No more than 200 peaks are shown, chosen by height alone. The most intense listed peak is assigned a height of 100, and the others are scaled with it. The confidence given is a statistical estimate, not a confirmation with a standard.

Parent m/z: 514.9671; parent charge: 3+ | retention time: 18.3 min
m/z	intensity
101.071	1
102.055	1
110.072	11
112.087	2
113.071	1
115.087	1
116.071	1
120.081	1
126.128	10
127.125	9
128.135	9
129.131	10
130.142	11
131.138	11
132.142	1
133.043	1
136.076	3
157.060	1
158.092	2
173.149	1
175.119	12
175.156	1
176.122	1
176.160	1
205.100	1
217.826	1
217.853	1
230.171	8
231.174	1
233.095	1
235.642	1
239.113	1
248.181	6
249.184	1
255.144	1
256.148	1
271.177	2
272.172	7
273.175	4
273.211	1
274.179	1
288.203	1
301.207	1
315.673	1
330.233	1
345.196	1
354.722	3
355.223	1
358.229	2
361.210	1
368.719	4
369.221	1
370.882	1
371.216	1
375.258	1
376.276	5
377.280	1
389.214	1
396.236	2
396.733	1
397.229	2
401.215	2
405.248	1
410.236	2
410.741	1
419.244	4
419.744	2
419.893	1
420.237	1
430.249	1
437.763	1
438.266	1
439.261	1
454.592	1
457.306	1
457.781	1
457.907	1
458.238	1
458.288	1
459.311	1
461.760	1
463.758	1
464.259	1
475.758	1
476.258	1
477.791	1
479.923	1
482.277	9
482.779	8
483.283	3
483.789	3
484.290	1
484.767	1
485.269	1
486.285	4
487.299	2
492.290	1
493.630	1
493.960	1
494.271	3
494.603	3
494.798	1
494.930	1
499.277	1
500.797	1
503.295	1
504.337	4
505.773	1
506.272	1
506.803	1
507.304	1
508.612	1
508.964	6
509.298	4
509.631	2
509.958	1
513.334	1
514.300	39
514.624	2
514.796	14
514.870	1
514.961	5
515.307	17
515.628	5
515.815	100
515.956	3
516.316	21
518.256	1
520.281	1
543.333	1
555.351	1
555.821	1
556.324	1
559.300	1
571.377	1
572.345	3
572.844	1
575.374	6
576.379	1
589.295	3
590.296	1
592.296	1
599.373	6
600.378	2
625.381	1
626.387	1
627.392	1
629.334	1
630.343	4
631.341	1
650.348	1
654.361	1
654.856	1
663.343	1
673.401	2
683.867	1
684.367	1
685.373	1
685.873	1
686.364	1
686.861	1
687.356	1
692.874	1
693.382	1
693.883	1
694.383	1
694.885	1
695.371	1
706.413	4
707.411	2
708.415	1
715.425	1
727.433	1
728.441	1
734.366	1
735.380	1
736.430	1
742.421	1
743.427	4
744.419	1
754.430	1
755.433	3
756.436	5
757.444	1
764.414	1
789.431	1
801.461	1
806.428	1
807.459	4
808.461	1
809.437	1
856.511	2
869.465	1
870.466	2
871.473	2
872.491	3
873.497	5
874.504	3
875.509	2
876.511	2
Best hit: [TMT6plex]-QQLHTMAQK[TMT6plex]
Posterior probability: 99%
Alternatives: nothing close
Modifications: a TMT 6/10/11-plex tag on the N-terminus and a TMT 6/10/11-plex tag on K9 | Formula: C61[13C]8H117N17[15N]2O18S | Theoretical neutral mass: 1541.8754 Da | Error: +2.6 ppm | Matched intensity: 28% | Cleavages seen: 8 of 8 | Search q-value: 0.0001 | Taxon: Rattus norvegicus | Measured neutral mass: 1541.879 Da
Peaks accounted for: 101.07: Imm-Q, 110.07: Imm-H, 126.13: reporter, 127.13: reporter, 128.14: reporter, 129.13: reporter, 130.14: reporter, 131.14: reporter, 132.14: reporter isotope, 230.17: tag ion, 231.17: tag ion isotope, 330.23: a1, 345.20: y4-NH3++, 358.23: b1, 368.72: b4++, 369.22: b4++ isotope, 376.28: y1, 377.28: y1 isotope, 410.24: b5-H2O++, 410.74: b5-H2O++ isotope, 419.24: b5++, 419.74: b5++ isotope, 463.76: y6-H2O++, 464.26: y6-H2O++ isotope, 475.76: b6-H2O++, 476.26: b6-H2O++ isotope, 484.77: b6++, 485.27: b6++ isotope, 486.29: b2, 504.34: y2, 508.96: p-H2O+++, 509.30: p-H2O+++ isotope, 509.63: p-H2O+++ 2nd isotope, 520.28: b7++, 571.38: a3, 575.37: y3, 576.38: y3 isotope, 599.37: b3, 600.38: b3 isotope, 706.41: y4, 707.41: y4 isotope, 708.42: y4 2nd isotope, 736.43: b4, 807.46: y5, 808.46: y5 isotope

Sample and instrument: The sample was taken from Rattus norvegicus. Recorded for this sample: material: adenohypophysis; multiplexed conditions: negative control and GnRH (gonadorelin) treated. Protease: trypsin. Fragmentation by HCD; spectra measured on Q Exactive HF.